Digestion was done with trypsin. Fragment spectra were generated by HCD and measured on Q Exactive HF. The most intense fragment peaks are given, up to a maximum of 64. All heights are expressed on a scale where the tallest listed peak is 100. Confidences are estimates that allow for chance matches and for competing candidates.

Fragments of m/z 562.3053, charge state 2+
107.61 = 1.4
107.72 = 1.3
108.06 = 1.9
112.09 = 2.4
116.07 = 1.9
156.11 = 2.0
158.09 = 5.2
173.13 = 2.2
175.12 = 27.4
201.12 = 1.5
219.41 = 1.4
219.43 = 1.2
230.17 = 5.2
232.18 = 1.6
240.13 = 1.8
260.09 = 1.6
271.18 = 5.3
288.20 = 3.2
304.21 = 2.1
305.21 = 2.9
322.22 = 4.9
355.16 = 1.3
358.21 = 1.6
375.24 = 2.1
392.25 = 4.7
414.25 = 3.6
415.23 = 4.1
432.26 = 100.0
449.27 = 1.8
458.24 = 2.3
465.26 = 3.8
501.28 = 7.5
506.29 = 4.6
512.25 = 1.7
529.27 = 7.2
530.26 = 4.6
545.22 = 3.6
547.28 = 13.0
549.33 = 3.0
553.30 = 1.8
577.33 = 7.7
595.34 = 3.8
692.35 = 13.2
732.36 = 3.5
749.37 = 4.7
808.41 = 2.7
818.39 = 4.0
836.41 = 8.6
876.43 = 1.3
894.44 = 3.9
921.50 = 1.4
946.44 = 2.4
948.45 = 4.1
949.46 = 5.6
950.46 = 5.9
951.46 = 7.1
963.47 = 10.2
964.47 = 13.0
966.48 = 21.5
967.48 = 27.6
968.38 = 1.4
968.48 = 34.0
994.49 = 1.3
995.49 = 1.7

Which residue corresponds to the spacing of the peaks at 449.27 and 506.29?
A residue mass of 57.02, that of glycine (G), matches the observed gap of 57.02.

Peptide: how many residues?
Residues: 9.

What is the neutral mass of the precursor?
By the relation M = (m/z − 1.00728) × 2, M is 1122.596 Da.

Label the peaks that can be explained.
175.12 -> y1 +R; 288.20 -> y2 +I; 375.24 -> y3 +S; 432.26 -> y4 +G; 547.28 -> y5 +N(deam); 732.36 -> y8 +GGA; 392.25 -> b1 +(tmtpro)-S; 449.27 -> b2 +G; 506.29 -> b3 +G; 577.33 -> b4 +A; 692.35 -> b5 +N(deam); 749.37 -> b6 +G; 836.41 -> b7 +S; 158.09 -> y1-NH3; 271.18 -> y2-NH3; 358.21 -> y3-NH3; 414.25 -> y4-H2O; 415.23 -> y4-NH3; 529.27 -> y5-H2O; 530.26 -> y5-NH3; 818.39 -> b7-H2O; 549.33 -> a4; 808.41 -> a7; 553.30 -> precursor-H2O(2+); 173.13 -> int. SI-CO; 201.12 -> int. SI; 260.09 -> int. N(deam)GS; 112.09 -> immonium R-NH3; 305.21 -> whole tag

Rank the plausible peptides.
1. (tmtpro)-SGGAN(deam)GSIR: high

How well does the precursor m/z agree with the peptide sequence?
Theoretical m/z = 562.3050, thus error = +0.6 ppm.